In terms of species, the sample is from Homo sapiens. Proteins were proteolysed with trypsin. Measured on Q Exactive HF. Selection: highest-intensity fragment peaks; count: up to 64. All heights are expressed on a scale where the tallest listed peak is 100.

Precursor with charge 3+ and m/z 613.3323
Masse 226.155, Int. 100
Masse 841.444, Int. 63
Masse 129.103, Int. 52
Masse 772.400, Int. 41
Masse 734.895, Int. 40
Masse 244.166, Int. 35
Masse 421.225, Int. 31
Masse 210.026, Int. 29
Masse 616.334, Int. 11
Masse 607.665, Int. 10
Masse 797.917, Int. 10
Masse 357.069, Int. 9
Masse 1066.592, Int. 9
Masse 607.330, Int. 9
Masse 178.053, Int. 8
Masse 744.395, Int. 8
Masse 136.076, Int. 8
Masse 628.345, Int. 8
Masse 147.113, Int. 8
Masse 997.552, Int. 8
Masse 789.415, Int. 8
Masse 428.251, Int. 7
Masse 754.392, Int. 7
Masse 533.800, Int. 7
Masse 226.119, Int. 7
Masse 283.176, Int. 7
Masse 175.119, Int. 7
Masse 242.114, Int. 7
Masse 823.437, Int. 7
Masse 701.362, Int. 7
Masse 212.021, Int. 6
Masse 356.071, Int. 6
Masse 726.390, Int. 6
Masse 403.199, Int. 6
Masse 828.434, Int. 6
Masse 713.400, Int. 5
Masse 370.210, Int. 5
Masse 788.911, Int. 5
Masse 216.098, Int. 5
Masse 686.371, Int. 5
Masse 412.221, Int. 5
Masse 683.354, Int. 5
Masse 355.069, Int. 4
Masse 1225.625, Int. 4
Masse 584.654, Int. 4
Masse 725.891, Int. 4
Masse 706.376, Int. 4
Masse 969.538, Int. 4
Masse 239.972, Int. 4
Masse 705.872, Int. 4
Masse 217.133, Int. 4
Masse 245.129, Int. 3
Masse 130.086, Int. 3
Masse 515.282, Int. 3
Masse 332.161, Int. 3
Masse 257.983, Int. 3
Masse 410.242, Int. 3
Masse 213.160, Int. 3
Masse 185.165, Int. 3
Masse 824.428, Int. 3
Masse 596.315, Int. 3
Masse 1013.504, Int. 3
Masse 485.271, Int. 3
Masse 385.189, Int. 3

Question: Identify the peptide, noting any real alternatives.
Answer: SGPKPFSAPKPQTSPSPK
Confidence: 99%

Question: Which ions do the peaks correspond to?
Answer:
m/z 129.103: y1-H2O
m/z 130.086: y1-NH3
m/z 147.113: y1
m/z 217.133: PF-CO internal
m/z 226.119: PQ internal
m/z 226.155: y2-H2O
m/z 242.114: b3
m/z 244.166: y2
m/z 245.129: PF internal
m/z 283.176: GPK internal
m/z 332.161: PFS internal
m/z 370.210: b4
m/z 403.199: PFSA internal
m/z 410.242: y4-H2O
m/z 412.221: y8-H2O(2+)
m/z 421.225: y8(2+)
m/z 428.251: y4
m/z 485.271: y9(2+)
m/z 515.282: y5
m/z 533.800: y10(2+)
m/z 596.315: b6-H2O
m/z 607.330: p-H2O(3+)
m/z 607.665: p-H2O(3+) 13C
m/z 616.334: y6
m/z 628.345: PKPFSA internal
m/z 683.354: b7-H2O
m/z 686.371: y13(2+)
m/z 701.362: b7
m/z 705.872: b14(2+)
m/z 706.376: b14(2+) 13C
m/z 725.891: y14-H2O(2+)
m/z 726.390: y14-H2O(2+) 13C
m/z 734.895: y14(2+)
m/z 744.395: y7
m/z 754.392: b15(2+)
m/z 772.400: b8
m/z 788.911: b16-H2O(2+)
m/z 789.415: b16-H2O(2+) 13C
m/z 797.917: b16(2+)
m/z 823.437: y8-H2O
m/z 841.444: y8
m/z 969.538: y9
m/z 997.552: b10
m/z 1066.592: y10

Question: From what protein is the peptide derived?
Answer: Adenylyl cyclase-associated protein 1 (CAP1, Q01518), residues 295 to 312.

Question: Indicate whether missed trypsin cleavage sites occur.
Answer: No missed cleavages.

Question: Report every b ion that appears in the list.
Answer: b3, b4, b7, b8, b10, b14, b15 and b16.